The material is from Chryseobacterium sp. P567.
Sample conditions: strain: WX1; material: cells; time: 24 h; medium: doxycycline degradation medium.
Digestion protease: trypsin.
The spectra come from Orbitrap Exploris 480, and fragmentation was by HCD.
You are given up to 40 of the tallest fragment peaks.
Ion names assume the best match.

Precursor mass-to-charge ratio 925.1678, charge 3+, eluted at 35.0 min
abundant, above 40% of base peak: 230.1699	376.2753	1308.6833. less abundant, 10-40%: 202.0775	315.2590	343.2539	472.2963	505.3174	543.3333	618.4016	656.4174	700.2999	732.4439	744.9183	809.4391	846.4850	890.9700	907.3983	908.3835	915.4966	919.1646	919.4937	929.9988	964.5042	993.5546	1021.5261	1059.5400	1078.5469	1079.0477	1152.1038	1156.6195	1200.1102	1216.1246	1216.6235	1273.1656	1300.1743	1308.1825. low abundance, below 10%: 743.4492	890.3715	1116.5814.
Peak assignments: 376.28 (y1), 505.32 (y2), 618.40 (y3), 732.44 (y4), 846.49 (y5), 993.55 (y6), 1156.62 (y7), 930.00 (y11^2+), 1059.54 (y14^2+), 1216.12 (y17^2+), 343.25 (b1), 472.30 (b2), 543.33 (b3), 656.42 (b4), 743.45 (b5), 915.50 (b7), 744.92 (b10^2+), 809.44 (b11^2+), 890.97 (b12^2+), 964.50 (b13^2+), 1021.53 (b14^2+), 1078.55 (b15^2+), 315.26 (a1), 919.16 (p-H2O^3+), 919.49 (p-NH3^3+), 230.17 (whole tag), 1079.05 (b15^2+ M+1), 1216.62 (y17^2+ M+1)
Candidate: (tmt)-IEAISGDK(tmt)SEEYFNNIEK(tmt), 99%
Formula: C115[13C]12H200N25[15N]3O40 | Theoretical neutral mass: 2772.4790 Da | Mass error: +0.9 ppm | Share of listed intensity explained: 72% | Bond coverage: 14 of 17 | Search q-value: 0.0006 | Stretches of unproven order: G6-D7, K8-E10